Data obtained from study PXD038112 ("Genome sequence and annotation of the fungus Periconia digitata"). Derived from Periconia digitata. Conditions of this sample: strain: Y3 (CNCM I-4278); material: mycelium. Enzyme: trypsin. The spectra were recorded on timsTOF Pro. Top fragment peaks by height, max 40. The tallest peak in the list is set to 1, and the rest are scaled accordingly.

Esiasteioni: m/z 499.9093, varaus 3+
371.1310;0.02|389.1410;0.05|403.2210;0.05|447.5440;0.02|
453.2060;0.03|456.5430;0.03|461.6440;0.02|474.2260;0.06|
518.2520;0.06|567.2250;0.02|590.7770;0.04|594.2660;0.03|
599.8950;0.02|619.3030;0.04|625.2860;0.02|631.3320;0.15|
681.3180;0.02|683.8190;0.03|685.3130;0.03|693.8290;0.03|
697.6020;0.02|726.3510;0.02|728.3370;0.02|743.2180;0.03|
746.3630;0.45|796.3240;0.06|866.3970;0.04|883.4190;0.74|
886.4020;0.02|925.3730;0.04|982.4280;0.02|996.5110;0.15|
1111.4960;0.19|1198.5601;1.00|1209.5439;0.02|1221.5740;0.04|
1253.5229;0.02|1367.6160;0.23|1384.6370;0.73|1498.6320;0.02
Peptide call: IWSDIHDLDEVR (confident)
Modified residues: none; Molecular formula: C66H100N18O22; Calculated monoisotopic mass: 1496.7260 Da; Precursor error: -13.3 ppm; Cleavages seen: 7 of 11; Protein: NAD-dependent epimerase/dehydratase domain-containing protein (PDIGIT_LOCUS15509, A0A9W4XS65); Position in protein: 199-210; Measured neutral mass: 1496.706 Da
Interpreted peaks: 371.1310 internal WSD-H2O, 389.1410 internal WSD, 453.2060 internal SDIH, 518.2520 y4+, 590.7770 y10-H2O++, 631.3320 y5+, 683.8190 y11-H2O++, 746.3630 y6+, 866.3970 y7-NH3+, 883.4190 y7+, 996.5110 y8+, 1198.5601 y10+, 1367.6160 y11-NH3+, 1384.6370 y11+